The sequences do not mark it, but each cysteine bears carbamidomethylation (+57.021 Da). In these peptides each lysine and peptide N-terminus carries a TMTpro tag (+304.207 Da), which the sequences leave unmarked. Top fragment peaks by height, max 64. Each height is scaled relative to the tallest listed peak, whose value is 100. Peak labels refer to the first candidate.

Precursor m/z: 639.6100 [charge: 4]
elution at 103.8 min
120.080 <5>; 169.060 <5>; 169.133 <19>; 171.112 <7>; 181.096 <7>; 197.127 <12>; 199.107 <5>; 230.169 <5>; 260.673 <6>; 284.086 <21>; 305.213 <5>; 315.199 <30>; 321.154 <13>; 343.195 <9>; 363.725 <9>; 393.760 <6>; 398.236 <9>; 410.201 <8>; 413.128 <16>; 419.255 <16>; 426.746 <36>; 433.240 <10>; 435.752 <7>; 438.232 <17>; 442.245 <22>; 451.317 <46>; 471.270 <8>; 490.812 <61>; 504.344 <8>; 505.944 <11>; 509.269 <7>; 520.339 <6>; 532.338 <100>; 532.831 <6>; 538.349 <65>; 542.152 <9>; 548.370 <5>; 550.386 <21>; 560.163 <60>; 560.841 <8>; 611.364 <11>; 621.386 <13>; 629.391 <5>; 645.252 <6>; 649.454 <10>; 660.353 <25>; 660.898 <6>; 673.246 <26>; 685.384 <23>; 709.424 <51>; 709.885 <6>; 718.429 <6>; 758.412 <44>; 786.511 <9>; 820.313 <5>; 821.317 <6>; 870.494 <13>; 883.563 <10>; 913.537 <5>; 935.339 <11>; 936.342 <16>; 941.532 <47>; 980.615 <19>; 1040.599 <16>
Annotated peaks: 451.317 = y_1+ +K, 550.386 = y_2+ +V, 649.454 = y_3+ +V, 786.511 = y_4+ +H, 393.760 = y_4++, 883.563 = y_5+ +P, 980.615 = y_6+ +P, 490.812 = y_6++, 660.353 = y_9++ +TGT(ph), 709.885 = y_10++ +V, 758.412 = y_11++ +P, 505.944 = y_11+++, 419.255 = b_1+ +N, 532.338 = b_2+ +L, 629.391 = b_3+ +P, 870.494 = b_6+ +PSG, 941.532 = b_7+ +A, 1040.599 = b_8+ +V, 560.841 = y_8-H3PO4++, 611.364 = y_9-H3PO4++, 660.898 = y_10-H3PO4++, 504.344 = a_2+, 913.537 = a_7+, 169.133 = VP-CO internal, 171.112 = AV internal, 197.127 = VP internal, 410.201 = PPSGA internal, 509.269 = PPSGAV internal, 305.213 = tag ion
ID: NLPPSGAVPVTGT(ph)PPHVVK
Match probability: 95%
Lower-ranked matches: none found
Molecular formula: C101[13C]14H190N25[15N]4O33P | Precursor error: -2.4 ppm | Explained intensity: 50% | Backbone bonds with an ion: 14 of 18 | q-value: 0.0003 | Order not fixed by the main ion series: P4-G6, T11-T13

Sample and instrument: The sample: fraction: 6. Cleavage enzyme: trypsin. Peptide fragmentation: HCD.